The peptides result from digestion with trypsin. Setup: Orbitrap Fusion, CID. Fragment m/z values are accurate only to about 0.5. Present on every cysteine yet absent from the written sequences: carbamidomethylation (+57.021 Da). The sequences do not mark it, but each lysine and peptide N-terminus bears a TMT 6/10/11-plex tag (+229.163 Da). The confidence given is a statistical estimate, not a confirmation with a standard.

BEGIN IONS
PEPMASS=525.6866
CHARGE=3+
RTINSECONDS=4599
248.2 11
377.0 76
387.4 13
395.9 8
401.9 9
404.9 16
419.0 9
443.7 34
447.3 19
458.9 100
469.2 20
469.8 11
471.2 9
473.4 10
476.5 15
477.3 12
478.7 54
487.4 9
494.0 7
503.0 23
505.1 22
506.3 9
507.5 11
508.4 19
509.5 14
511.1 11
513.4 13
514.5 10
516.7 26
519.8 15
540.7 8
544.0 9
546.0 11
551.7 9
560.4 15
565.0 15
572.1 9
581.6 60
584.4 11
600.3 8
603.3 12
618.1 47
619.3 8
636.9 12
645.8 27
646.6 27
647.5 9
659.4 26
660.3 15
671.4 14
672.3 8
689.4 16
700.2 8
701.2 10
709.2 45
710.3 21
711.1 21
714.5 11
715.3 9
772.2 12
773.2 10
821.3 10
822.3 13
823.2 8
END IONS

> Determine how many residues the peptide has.
8 residues in total.

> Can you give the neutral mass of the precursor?
1574.038 Da; that is (m/z − 1.00728) times 3.

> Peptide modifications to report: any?
Nope.

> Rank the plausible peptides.
1) KITDVLAK 98%

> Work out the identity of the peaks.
[(447.3, "y2"), (458.9, "b4++"), (508.4, "b5++"), (560.4, "y3"), (565.0, "b6++"), (600.3, "b7++"), (659.4, "y4")]

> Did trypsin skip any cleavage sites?
Missed cleavages: 1; C-terminal to K1.

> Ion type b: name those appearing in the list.
b4, b5, b6 and b7.

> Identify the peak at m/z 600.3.
The ion b7++ gives the peak at m/z 600.3; it corresponds to the first 7 residues (KITDVLA), charge 2+.

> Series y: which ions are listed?
y2, y3 and y4.